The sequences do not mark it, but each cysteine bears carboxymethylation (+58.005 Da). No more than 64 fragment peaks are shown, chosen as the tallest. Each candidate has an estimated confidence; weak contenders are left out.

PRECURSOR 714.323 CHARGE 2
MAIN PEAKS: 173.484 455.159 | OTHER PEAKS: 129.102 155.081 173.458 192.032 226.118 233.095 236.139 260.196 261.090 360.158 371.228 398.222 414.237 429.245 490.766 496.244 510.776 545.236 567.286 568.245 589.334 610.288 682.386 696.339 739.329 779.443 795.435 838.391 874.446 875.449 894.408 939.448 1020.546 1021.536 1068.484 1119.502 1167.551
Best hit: VCVETVESGAM[+15.9949]TK
Match confidence: 0.90
Not ruled out: none close
PTMs: oxidation on M11 | Explained intensity: 13% | Bond coverage: 6 of 12 | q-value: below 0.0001 | Measured neutral mass: 1426.631 Da | Stretches of unproven order: V1-C2, S8-K13
Peak labels: y1-H2O+ = 129.10, a2+ = 233.10, b2+ = 261.09, b3+ = 360.16, y6+ = 610.29, y7+ = 739.33, y8+ = 838.39, y9-CH4SO+ = 875.45, y9+ = 939.45, y10+ = 1068.48, y11+ = 1167.55

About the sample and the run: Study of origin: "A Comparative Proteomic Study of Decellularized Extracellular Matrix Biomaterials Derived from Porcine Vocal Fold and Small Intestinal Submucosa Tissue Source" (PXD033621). Source organism: Sus scrofa. Conditions of this sample: material: vocal fold; treatment: native (not decellularized). Cleaved with trypsin. Acquired on Orbitrap Fusion.